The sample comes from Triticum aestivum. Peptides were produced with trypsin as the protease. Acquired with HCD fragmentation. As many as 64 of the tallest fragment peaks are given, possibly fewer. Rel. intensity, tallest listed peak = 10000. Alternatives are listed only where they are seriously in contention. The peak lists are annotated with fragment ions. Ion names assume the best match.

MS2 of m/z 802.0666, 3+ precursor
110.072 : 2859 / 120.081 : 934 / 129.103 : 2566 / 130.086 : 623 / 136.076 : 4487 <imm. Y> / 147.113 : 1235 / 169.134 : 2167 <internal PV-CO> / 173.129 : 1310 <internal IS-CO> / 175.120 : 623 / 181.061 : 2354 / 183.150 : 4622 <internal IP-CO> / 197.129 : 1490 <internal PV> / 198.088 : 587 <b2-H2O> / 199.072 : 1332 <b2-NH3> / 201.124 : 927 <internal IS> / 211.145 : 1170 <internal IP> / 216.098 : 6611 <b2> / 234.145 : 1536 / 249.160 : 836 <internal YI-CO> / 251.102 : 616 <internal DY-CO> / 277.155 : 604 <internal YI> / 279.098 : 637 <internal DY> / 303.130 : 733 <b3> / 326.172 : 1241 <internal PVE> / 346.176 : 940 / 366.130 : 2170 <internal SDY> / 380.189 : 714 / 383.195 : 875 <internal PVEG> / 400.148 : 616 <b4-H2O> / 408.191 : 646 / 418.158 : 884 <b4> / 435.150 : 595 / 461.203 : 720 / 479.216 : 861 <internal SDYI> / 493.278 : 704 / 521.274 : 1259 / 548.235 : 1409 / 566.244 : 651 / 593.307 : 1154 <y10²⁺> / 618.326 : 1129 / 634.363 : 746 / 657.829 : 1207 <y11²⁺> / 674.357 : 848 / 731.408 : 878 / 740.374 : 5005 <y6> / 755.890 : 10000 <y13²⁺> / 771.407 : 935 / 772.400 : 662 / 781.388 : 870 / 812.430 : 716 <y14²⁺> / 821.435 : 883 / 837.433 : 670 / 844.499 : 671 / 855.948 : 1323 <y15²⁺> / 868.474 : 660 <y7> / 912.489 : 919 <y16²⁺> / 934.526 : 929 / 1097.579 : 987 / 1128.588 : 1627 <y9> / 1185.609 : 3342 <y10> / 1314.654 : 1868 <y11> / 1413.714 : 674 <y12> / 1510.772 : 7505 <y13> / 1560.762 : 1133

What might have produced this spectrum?
SQSDYISIPVEGPYKPAAYRY
Probability: 99%
Alternatives: none close

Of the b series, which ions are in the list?
b2, b3 and b4.